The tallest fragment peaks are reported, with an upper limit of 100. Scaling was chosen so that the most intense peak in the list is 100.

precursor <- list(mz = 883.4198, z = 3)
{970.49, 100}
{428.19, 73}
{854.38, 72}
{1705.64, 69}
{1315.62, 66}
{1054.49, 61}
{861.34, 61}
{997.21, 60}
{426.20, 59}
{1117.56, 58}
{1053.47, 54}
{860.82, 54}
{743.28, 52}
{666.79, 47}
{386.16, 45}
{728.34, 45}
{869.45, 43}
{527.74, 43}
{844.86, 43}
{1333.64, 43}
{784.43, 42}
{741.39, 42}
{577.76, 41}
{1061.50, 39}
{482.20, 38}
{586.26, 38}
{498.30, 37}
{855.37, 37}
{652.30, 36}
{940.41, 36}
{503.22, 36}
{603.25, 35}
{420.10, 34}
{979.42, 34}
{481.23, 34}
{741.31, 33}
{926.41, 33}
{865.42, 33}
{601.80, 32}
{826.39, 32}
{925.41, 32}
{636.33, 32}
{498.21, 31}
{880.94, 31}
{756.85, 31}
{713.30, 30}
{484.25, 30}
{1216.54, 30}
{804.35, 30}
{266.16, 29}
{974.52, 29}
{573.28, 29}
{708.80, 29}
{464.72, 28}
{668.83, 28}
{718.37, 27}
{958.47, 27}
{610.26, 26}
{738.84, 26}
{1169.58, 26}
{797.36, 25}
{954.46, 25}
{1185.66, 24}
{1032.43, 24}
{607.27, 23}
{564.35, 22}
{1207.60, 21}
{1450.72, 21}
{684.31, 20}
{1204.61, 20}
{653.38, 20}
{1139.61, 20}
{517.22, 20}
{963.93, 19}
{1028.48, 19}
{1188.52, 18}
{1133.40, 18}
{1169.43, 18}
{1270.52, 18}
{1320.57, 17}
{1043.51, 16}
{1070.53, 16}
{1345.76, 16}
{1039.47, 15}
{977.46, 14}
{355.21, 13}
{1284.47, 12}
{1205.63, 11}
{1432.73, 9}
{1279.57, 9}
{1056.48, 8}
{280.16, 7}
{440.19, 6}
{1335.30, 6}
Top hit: SHQEQMLAQYVESFTQGSIEAHK
Conf.: 0.99
Also possible: none found
Monoisotopic mass: 2647.2337 Da
Cleavages seen: 15 of 22
Neutral mass: 2647.238 Da
Cleavage: one end was not made by the enzyme
Order not fixed by the main ion series: S1-E4, G17-I19, A21-K23
Matched peaks: 355.21 y3, 482.20 b4, 484.25 y4, 610.26 b5, 713.30 a6, 741.31 b6, 741.39 y7, 826.39 a7, 854.38 b7, 869.45 y8, 925.41 b8, 926.41 b8 13C, 970.49 y9, 1053.47 b9, 1117.56 y10, 1204.61 y11, 1216.54 b10, 1315.62 b11, 1333.64 y12, 1432.73 y13

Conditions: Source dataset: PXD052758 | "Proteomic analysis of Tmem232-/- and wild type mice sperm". The origin of the sample is Mus musculus. Conditions of this sample: material: sperm from caudal epididymis; time: 8 weeks old; multiplexed genotypes: Tmem232 knockout and wild type. Digestion enzyme: trypsin. MS used: timsTOF Pro. Fragment m/z values are singly charged equivalents where a charge could be assigned, and as recorded otherwise.